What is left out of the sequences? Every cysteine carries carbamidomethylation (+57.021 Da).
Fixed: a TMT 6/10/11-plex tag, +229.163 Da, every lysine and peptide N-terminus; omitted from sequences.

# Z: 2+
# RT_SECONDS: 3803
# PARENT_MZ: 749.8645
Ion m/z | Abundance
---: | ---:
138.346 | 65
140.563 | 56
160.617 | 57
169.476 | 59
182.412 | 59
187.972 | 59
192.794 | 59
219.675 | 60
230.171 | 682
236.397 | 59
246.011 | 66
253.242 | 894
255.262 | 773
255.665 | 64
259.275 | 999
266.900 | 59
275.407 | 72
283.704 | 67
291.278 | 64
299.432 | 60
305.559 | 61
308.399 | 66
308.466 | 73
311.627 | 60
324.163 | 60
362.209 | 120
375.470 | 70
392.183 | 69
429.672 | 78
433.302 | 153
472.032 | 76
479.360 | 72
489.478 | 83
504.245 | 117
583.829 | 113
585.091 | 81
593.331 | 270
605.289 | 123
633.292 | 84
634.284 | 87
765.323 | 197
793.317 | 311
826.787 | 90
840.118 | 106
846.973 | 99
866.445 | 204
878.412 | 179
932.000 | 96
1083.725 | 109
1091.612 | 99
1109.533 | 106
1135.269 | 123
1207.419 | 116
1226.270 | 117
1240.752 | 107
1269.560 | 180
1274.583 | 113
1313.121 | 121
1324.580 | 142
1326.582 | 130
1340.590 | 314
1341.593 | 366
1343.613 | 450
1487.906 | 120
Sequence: CNECICGK (90%)
Molecular formula: C54[13C]8H105N15[15N]2O19S3; Precursor error: +0.0 ppm; Share of listed intensity explained: 23%; Cleavages seen: 6 of 7; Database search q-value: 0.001; Source protein: Uncharacterized protein (MGAL_10B021404, A0A8B6H4Z9); Protein positions: 5-12; Taxon: Mytilus galloprovincialis; Measured neutral mass: 1497.714 Da; Residues whose order the peaks leave open: G7-K8
Annotated peaks: 230.171 (intact tag); 362.209 (a1+); 433.302 (y2+); 504.245 (b2+); 593.331 (y3+); 605.289 (a3+); 633.292 (b3+); 765.323 (a4+); 793.317 (b4+); 866.445 (y5+); 1109.533 (y7+)

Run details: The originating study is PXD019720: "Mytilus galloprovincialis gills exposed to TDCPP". This one is from Mytilus galloprovincialis. Sample conditions: run type: fraction series; material: gills; mixed conditions: control, solvent control (acetone) and TDCPP 10 µg/L at 7 and 28 days; extract: high pH reversed-phase peptide fraction; fraction: fraction 4. Cleavage enzyme: trypsin. Spectra were acquired on LTQ Orbitrap Elite.